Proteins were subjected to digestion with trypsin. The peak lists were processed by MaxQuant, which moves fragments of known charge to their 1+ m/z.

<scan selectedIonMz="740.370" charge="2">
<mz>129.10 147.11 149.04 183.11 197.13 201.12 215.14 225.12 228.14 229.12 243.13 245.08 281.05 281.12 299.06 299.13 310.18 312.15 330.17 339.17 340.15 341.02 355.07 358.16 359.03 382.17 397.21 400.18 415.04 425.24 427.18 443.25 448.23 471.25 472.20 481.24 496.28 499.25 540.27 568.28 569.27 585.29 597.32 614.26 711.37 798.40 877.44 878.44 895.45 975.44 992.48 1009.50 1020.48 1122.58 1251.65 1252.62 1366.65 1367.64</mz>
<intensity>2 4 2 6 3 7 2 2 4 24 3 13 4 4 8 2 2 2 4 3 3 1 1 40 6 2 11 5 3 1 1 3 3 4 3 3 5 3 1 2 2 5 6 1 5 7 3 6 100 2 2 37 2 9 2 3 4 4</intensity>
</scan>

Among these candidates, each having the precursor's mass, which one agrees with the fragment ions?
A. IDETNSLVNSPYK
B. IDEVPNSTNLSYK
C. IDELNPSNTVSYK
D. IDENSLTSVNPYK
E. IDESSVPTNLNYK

C fits best. The b and y ion matches total 6 for A, 7 for B, 16 for C, 7 for D and 6 for E.

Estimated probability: 99%
Ion assignments:
147.11 → y(1)+
310.18 → y(2)+
397.21 → y(3)+
496.28 → y(4)+
597.32 → y(5)+
711.37 → y(6)+
798.40 → y(7)+
895.45 → y(8)+
448.23 → y(8)++
1009.50 → y(9)+
1122.58 → y(10)+
1366.65 → y(12)+
229.12 → b(2)+
358.16 → b(3)+
471.25 → b(4)+
585.29 → b(5)+
129.10 → y(1)-H2O+
877.44 → y(8)-H2O+
878.44 → y(8)-NH3+
992.48 → y(9)-NH3+
340.15 → b(3)-H2O+
201.12 → a(2)+
330.17 → a(3)+
443.25 → a(4)+
215.14 → int EL-CO
225.12 → int EL-H2O
228.14 → int LN
243.13 → int EL
245.08 → int DE
299.13 → int NPS
400.18 → int PSNT
472.20 → int DELN
499.25 → int PSNTV